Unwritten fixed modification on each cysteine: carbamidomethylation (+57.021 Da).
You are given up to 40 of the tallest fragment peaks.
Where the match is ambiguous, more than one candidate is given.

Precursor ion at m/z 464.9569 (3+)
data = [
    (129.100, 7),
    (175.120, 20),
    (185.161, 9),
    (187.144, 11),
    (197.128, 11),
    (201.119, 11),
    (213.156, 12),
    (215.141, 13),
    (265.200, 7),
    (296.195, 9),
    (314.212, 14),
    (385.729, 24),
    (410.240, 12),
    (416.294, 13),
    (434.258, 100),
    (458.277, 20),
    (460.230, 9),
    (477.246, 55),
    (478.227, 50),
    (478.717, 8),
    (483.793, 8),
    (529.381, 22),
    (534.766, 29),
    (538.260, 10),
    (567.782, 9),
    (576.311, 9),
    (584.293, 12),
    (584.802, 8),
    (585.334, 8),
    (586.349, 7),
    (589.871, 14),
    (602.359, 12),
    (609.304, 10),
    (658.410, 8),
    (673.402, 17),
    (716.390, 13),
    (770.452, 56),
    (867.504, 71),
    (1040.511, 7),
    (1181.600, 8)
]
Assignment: LTVLVPPSKPVSR [99%]
Chemical formula: C64H113N17O17; Bonds covered: 8 of 12; Residues the ladder does not order: L1-T2, S8-K9, P10-S12
Fragment matches: 175.12: y1 +R | 458.28: y4 +PVS | 673.40: y6 +SK | 770.45: y7 +P | 385.73: y7++ | 867.50: y8 +P | 434.26: y8++ | 483.79: y9++ +V | 589.87: y11++ +VL | 215.14: b2 +LT | 314.21: b3 +V | 197.13: b2-H2O | 296.20: b3-H2O | 187.14: a2 | 410.24: int PPSK

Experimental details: The specimen is from Cyprinus carpio. Recorded for this sample: material: skin mucus; treatment: Ichthyophthirius multifiliis exposure by cohabitation; time: 1 day post-exposure; group: exposed 1 day. The protease used was trypsin. The data come from TripleTOF 5600.